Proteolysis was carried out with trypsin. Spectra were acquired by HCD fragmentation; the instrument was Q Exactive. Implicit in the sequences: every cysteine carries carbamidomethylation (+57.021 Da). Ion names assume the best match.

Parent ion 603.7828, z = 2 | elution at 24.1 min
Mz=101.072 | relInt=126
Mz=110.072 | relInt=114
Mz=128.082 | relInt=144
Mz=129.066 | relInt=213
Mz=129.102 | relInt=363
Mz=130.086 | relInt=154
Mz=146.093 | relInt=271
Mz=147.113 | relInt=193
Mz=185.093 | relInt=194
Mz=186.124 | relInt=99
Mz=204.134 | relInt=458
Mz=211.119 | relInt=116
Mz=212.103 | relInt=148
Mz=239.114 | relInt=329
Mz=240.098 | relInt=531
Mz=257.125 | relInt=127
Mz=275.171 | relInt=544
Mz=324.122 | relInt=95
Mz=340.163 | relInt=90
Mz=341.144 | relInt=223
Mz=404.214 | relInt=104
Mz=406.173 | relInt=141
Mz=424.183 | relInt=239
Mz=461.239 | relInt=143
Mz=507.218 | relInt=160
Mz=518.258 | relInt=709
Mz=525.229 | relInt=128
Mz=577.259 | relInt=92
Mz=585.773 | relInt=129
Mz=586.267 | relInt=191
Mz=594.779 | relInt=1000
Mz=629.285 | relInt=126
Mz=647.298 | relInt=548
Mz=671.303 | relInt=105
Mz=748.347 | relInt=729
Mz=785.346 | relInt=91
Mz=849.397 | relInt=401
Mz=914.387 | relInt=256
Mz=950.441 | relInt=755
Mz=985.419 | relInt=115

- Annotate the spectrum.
  - y_1, 147.113
- y_2, 204.134
- y_3, 275.171
- y_4, 404.214
- y_5, 461.239
- y_6, 518.258
- y_7, 647.298
- y_8, 748.347
- y_9, 849.397
- y_10, 950.441
- b_2, 257.125
- y_1-H2O, 129.102
- y_1-NH3, 130.086
- y_2-H2O, 186.124
- y_7-H2O, 629.285
- b_2-H2O, 239.114
- b_2-NH3, 240.098
- b_3-H2O, 340.163
- b_3-NH3, 341.144
- b_6-H2O, 671.303
- b_8-H2O, 785.346
- b_9-H2O, 914.387
- b_10-H2O, 985.419
- a_1, 101.072
- parent-H2O 2+, 594.779
- internal-AG, 129.066

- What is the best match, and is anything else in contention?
  QQTTTEGGEAGK
Posterior probability: 99%

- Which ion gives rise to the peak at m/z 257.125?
  The m/z 257.125 peak is b_2, meaning the first 2 residues (QQ), charge 1+.

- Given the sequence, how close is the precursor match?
  Theory gives m/z 603.7835; the error is then -1.1 ppm.

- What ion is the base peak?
  At m/z 594.779: parent-H2O 2+, corresponding to the whole peptide after loss of water.